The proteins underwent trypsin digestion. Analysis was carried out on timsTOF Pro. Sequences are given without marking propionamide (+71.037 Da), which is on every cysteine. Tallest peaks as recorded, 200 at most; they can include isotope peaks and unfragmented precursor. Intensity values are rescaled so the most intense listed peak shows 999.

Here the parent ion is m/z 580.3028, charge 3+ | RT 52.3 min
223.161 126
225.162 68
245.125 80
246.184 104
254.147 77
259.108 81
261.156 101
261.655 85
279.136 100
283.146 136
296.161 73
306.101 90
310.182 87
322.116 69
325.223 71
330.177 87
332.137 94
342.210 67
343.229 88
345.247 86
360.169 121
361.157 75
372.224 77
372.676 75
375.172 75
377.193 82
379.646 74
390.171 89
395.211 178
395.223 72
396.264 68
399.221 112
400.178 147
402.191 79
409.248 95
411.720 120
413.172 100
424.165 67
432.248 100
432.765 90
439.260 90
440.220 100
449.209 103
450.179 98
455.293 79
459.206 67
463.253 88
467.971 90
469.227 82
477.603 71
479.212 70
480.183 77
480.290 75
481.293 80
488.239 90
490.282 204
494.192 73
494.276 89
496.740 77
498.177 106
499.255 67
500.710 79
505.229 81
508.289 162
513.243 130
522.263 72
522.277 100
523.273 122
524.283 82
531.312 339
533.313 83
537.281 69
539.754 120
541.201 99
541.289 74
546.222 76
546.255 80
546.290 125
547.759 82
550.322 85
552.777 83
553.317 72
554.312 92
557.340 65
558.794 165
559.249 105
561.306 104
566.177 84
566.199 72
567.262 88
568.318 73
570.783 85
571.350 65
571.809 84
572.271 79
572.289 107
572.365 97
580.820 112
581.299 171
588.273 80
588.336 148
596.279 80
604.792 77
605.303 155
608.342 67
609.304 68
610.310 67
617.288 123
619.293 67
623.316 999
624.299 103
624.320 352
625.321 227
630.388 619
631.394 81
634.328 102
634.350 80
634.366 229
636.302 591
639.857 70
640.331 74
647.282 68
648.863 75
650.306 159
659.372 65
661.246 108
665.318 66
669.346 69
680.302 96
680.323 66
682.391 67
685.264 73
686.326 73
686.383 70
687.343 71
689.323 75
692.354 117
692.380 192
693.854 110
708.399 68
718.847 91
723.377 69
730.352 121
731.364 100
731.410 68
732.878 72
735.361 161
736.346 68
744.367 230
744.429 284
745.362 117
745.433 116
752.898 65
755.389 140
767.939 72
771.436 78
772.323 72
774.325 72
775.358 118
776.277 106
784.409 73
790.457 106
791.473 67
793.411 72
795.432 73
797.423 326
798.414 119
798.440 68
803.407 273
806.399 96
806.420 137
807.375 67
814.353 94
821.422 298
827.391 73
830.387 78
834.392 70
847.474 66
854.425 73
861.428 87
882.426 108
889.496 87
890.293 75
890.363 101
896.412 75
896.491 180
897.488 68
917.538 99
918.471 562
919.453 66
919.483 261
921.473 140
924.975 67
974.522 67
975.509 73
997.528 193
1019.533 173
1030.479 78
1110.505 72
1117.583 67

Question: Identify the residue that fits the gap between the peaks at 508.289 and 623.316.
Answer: Observed difference: 115.027. Matching residue: aspartate (D). Residue mass: 115.027.

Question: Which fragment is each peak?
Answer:
246.184	y(2)
345.247	y(3)
531.312	y(5)
630.388	y(6)
744.429	y(7)
918.471	y(8)
1019.533	y(9)
558.794	y(10) 2+
395.211	b(4)
508.289	b(5)
623.316	b(6)
821.422	b(8)
604.792	b(11) 2+
377.193	b(4)-H2O
490.282	b(5)-H2O
605.303	b(6)-H2O
803.407	b(8)-H2O
546.255	b(10)-H2O 2+
596.279	b(11)-NH3 2+
689.323	b(13)-NH3 2+
223.161	a(2)
459.206	int(CNVA)
624.320	b(6) 13C
625.321	b(6) 13C2
631.394	y(6) 13C
745.433	y(7) 13C

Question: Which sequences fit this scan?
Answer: {"HIGSIDPTCNVADVVK": 0.99}